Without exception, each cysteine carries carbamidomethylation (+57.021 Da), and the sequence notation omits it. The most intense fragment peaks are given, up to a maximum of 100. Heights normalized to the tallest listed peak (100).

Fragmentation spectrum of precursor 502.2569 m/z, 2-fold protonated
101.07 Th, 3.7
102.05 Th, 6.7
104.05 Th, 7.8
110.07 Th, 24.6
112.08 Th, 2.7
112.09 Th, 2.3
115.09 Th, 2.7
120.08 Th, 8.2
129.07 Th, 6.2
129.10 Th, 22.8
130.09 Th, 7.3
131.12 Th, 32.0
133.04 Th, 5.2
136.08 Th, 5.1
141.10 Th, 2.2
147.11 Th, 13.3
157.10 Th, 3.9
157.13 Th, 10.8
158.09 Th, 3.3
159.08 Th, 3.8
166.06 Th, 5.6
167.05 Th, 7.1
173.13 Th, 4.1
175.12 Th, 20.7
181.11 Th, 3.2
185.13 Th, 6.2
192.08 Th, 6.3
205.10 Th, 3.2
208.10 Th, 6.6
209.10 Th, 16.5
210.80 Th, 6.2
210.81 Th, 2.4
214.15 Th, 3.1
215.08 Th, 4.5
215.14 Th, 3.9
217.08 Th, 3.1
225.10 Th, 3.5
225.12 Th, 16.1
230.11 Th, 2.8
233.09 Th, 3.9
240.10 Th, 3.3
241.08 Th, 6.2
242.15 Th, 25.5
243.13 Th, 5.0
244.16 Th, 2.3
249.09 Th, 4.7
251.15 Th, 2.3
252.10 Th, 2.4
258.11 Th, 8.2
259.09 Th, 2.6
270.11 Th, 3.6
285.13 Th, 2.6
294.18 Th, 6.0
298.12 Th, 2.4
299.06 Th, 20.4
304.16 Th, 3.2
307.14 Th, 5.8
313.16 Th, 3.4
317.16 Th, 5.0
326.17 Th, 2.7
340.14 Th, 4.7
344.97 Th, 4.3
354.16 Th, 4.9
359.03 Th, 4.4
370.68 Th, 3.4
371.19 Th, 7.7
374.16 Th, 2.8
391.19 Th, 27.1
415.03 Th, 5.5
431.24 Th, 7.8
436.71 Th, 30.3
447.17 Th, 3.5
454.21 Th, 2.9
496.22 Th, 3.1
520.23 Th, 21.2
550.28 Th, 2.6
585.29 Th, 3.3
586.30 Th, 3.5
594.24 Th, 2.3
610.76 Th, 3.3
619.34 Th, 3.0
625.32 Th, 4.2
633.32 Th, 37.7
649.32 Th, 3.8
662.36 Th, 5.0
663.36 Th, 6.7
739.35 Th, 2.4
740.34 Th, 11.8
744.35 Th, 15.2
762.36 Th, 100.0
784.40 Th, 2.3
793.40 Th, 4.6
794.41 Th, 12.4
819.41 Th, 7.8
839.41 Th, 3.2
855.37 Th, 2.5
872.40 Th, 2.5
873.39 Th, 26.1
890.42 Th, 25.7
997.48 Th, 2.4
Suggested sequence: IQELESER
Confidence in the match: very strong, 99%
Theoretical neutral mass: 1002.4982 Da | Termini: one end was not made by the enzyme | Order taken from the database: none
Fragment assignments:
101.07  imm. Q
102.05  imm. E
112.09  imm. R-NH3
158.09  y1-NH3
175.12  y1
214.15  a2
215.14  int. EL-CO
217.08  int. ES
225.12  b2-NH3
230.11  int. QE-CO
240.10  int. QE-H2O
242.15  b2
243.13  int. EL
258.11  int. QE
304.16  y2
317.16  y5++
354.16  b3-NH3
371.19  b3
374.16  y3-NH3
391.19  y3
436.71  y7-H2O++
520.23  y4
633.32  y5
744.35  y6-H2O
762.36  y6
872.40  y7-H2O
873.39  y7-NH3
890.42  y7

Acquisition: Organism of origin: Actinia fragacea. Peptides were produced with trypsin as the protease. Run on Q Exactive HF.